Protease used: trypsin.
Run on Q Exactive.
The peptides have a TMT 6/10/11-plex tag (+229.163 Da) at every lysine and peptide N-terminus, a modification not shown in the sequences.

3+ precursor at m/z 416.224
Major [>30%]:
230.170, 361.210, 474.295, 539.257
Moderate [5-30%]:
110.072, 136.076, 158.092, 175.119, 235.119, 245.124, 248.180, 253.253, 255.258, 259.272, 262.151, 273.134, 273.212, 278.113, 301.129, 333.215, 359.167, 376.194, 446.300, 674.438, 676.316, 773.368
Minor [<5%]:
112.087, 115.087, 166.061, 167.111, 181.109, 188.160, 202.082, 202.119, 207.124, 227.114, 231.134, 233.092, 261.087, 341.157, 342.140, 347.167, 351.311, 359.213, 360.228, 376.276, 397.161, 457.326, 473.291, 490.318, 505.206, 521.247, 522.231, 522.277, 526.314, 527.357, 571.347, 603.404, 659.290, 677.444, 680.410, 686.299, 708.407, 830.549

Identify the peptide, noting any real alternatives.
- MLPHYNSR - 99%

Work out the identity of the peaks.
- 474.295: b2
- 361.210: b1
- 539.257: y4
- 230.170: intact tag
- 110.072: immonium H
- 676.316: y5
- 333.215: a1
- 136.076: immonium Y
- 446.300: a2
- 376.194: y3
- 175.119: y1
- 773.368: y6
- 245.124: y2-17
- 359.167: y3-17
- 158.092: y1-17
- 235.119: int. PH
- 278.113: int. YN
- 301.129: int. HY
- 273.134: int. HY-28
- 262.151: y2
- 680.410: a4
- 207.124: int. PH-28
- 571.347: b3
- 708.407: b4
- 522.231: y4-17
- 112.087: immonium R-17
- 202.082: int. NS
- 659.290: y5-17
- 521.247: y4-18